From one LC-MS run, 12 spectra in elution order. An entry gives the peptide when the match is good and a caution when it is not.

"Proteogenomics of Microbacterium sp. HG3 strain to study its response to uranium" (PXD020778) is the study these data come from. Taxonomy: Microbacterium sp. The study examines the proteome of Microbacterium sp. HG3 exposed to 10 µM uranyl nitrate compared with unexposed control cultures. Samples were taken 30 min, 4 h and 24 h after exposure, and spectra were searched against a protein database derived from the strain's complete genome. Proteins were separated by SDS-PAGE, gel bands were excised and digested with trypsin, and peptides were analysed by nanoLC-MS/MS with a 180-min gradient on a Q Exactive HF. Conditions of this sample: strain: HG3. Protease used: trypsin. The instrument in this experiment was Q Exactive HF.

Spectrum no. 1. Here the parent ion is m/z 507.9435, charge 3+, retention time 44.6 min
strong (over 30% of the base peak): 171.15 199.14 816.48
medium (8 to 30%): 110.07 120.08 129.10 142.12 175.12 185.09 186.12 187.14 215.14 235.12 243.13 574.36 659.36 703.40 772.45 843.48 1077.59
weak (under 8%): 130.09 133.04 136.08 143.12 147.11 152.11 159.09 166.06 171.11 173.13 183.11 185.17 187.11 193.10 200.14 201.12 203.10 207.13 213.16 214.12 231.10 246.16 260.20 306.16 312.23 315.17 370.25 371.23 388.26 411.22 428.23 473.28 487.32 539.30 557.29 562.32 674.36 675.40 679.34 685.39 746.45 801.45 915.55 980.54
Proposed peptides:
* ITTEPHALWQVAR (confidence 0.99)
Theoretical neutral mass: 1520.8100 Da; Share of listed intensity explained: 23%; Bonds covered: 9 of 12
Fragment matches: y7 (843.48), a2 (187.14), b2 (215.14), y6 (772.45), y9 (1077.59), y5 (659.36), y1 (175.12), imm. H (110.07), y8 (980.54), y4 (473.28), y9++ (539.30), y2 (246.16), imm. W (159.09), b6 (679.34), int(PHA) (306.16), int(LWQ) (428.23), b12++ (674.36)

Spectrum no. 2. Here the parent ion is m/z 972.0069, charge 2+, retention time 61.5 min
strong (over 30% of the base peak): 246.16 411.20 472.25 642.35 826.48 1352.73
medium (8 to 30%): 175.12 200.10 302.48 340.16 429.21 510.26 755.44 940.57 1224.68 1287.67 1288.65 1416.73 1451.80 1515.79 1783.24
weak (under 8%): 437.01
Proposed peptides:
* GTAGAAVQSM[+15.9949]NIALGLPEAR (confidence 0.90)
Theoretical neutral mass: 1941.9942 Da; Share of listed intensity explained: 66%; Bonds covered: 8 of 19
Fragment matches: y4 (472.25), y6 (642.35), b6-H2O (411.20), y8 (826.48), y2 (246.16), y1 (175.12), y7 (755.44), b7-H2O (510.26), int(AGA) (200.10), y12 (1287.67), b6 (429.21), b5-H2O (340.16)

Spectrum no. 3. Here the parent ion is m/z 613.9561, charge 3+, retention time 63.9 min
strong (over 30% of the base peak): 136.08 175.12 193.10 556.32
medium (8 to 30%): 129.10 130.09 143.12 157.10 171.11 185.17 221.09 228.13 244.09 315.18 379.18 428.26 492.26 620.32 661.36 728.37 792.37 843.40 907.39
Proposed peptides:
* GYDSAGVAVIDGDGALGM[+15.9949]R (confidence 0.90)
Theoretical neutral mass: 1838.8469 Da; Share of listed intensity explained: 81%; Bonds covered: 7 of 18
Fragment matches: a2 (193.10), imm. Y (136.08), y1 (175.12), int(GV-CO) (129.10), y8-CH4SO (728.37), y4 (492.26), y9-CH4SO (843.40), y6 (620.32), int(VA-CO) (143.12), y4-CH4SO (428.26), y3 (379.18), y9 (907.39), int(VA) (171.11), int(AGV) (228.13), y8 (792.37), int(DGA) (244.09), b2 (221.09), int(GV) (157.10)

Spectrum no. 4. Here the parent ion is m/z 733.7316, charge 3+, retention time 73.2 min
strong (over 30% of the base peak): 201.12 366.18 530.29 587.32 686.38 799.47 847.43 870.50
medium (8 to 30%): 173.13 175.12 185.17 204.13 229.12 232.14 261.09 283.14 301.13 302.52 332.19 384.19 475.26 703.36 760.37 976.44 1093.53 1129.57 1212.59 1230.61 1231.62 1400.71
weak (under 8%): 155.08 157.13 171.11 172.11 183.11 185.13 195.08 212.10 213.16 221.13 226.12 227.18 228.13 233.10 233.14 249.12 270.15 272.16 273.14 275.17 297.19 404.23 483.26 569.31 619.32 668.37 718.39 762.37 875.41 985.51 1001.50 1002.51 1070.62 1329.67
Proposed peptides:
* DLSFRVEPGQTVAIVGPTGAGK (confidence 0.99)
Theoretical neutral mass: 2198.1695 Da; Share of listed intensity explained: 70%; Bonds covered: 15 of 21
Fragment matches: y7 (587.32), b7 (847.43), a2 (201.12), y8 (686.38), y10 (870.50), y6 (530.29), y9 (799.47), b11-H2O (1212.59), int(PGQ) (283.14), y4 (332.19), int(PGQT) (384.19), b2 (229.12), b13 (1400.71), b10 (1129.57), b11 13C (1231.62), b11 (1230.61), y2 (204.13), int(IV-CO) (185.17), int(AI-CO) (157.13), int(IV) (213.16), b5 (619.32), int(TVA) (272.16), b9 (1001.50), y3 (275.17), int(PG) (155.08), y8-H2O (668.37), y7-H2O (569.31), int(VA) (171.11), b6 (718.39), y12 (1070.62), b12 (1329.67), int(PGQTV) (483.26), int(AI) (185.13)

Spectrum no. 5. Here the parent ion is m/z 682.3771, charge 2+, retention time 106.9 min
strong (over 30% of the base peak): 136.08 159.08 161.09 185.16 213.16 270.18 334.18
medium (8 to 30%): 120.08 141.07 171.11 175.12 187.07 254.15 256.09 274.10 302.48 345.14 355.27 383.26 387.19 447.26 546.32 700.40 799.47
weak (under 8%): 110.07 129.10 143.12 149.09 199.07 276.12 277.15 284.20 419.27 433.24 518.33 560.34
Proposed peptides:
* VIGLYLGTLGTDAA (confidence 0.90)
Theoretical neutral mass: 1362.7395 Da; Share of listed intensity explained: 79%; Bonds covered: 6 of 13
Fragment matches: a2 (185.16), b2 (213.16), b3 (270.18), y2 (161.09), imm. Y (136.08), int(GT) (159.08), int(GLY) (334.18), int(DA) (187.07), int(GTD-H2O) (256.09), int(IGLY) (447.26), a4 (355.27), int(GT-H2O) (141.07), b4 (383.26), int(IG) (171.11), b5 (546.32), int(GTD) (274.10), b8-H2O (799.47), int(LGTD) (387.19), int(IGL) (284.20), a5 (518.33), y3 (276.12), int(IG-CO) (143.12), int(LY) (277.15)

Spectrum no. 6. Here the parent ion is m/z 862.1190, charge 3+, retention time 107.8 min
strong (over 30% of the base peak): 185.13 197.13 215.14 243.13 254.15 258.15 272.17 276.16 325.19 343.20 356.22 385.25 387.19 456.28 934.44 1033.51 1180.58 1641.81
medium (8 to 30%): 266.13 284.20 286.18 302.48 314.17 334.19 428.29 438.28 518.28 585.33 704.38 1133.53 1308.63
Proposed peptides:
* LGITALELMPVHQFVDDSVLEEK as its M+1 isotope (confidence 0.90)
Theoretical neutral mass: 2582.3302 Da; Share of listed intensity explained: 80%; Bonds covered: 11 of 22
Fragment matches: int(LE) (243.13), int(IT) (215.14), int(AL) (185.13), y14 (1641.81), y10 (1180.58), y2 (276.16), y3-H2O (387.19), y9 (1033.51), y8 (934.44), int(GITA) (343.20), y2-H2O (258.15), b5 (456.28), b4 (385.25), int(PV) (197.13), int(LEL) (356.22), b3 (284.20), y4 (518.28), y6 (704.38), int(PVH) (334.19), a5 (428.29), y11 (1308.63), int(HQ) (266.13), int(ITA) (286.18), int(ALE) (314.17), b5-H2O (438.28)

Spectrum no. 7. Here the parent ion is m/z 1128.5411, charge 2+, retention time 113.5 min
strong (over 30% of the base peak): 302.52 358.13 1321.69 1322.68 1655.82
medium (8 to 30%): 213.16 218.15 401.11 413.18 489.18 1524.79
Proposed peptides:
* AGNDMIMTTPGFFEGALDAVAK (confidence 0.60)
Fragment matches: y13 (1321.69), b4 (358.13), b5 (489.18), y2 (218.15)

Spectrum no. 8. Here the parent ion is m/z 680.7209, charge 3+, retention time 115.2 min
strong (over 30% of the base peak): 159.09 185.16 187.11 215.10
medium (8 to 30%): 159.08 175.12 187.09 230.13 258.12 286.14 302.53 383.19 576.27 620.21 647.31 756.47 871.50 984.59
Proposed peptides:
* DVAWLTELKIDGLAINLR (confidence 0.90)
Theoretical neutral mass: 2039.1415 Da; Share of listed intensity explained: 68%; Bonds covered: 6 of 17
Fragment matches: a2 (187.11), b2 (215.10), imm. W (159.09), y8 (871.50), y1 (175.12), y9 (984.59), int(AW) (258.12), y7 (756.47), int(AW-CO) (230.13), b3 (286.14)

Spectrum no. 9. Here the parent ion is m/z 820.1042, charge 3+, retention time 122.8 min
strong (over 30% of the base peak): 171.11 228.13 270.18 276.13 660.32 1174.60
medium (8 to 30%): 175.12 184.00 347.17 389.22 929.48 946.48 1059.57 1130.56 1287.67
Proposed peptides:
* IGVAFQLLDDVIDLSAKPEETGK (confidence 0.90)
Theoretical neutral mass: 2457.3003 Da; Share of listed intensity explained: 84%; Bonds covered: 7 of 22
Fragment matches: y6 (660.32), b2 (171.11), b3 (270.18), y11 (1174.60), int(GVA) (228.13), int(FQ) (276.13), int(FQL) (389.22), y9 (946.48), int(AFQ) (347.17), y12 (1287.67), y10 (1059.57)

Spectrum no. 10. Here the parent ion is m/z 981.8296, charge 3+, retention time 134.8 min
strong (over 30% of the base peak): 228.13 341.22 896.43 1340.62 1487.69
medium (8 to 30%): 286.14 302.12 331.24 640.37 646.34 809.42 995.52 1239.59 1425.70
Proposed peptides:
* VQLLGEVPGM[+15.9949]VGFLFTDEVSYAEDALK (confidence 0.90)
Theoretical neutral mass: 2942.4623 Da; Share of listed intensity explained: 97%; Bonds covered: 11 of 26
Fragment matches: b2 (228.13), y8 (896.43), b3 (341.22), y12 (1340.62), y13 (1487.69), y11 (1239.59), int(PGM[+15.9949]) (302.12), y9 (995.52), y7 (809.42), int(GEV) (286.14), y6 (646.34), y3 (331.24), b6 (640.37)

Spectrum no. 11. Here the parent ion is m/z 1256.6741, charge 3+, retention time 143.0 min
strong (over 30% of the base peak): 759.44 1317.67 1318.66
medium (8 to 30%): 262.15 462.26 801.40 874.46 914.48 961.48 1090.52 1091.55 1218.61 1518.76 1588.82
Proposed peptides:
* ITSVEEIAALPLVGSDVTIGDVATVVQESDPVTSISR (confidence 0.90)
Theoretical neutral mass: 3766.9728 Da; Share of listed intensity explained: 73%; Bonds covered: 10 of 36
Fragment matches: y7 (759.44), y12 (1317.67), b9 (914.48), y8 (874.46), y2 (262.15), y9 (961.48), y15 (1588.82), y10 (1090.52), y11 (1218.61), y4 (462.26)

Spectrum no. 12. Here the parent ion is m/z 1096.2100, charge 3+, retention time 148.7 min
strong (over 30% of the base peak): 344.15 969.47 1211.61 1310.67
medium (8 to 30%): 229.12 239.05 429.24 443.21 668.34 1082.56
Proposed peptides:
* LDDIVMFSALSEDDLAQIVELSVDQLHDR (confidence 0.90)
Theoretical neutral mass: 3285.6075 Da; Share of listed intensity explained: 95%; Bonds covered: 7 of 28
Fragment matches: b3 (344.15), y11 (1310.67), y10 (1211.61), y8 (969.47), int(DDIV) (443.21), b2 (229.12), y9 (1082.56), y5 (668.34), int(VELS) (429.24)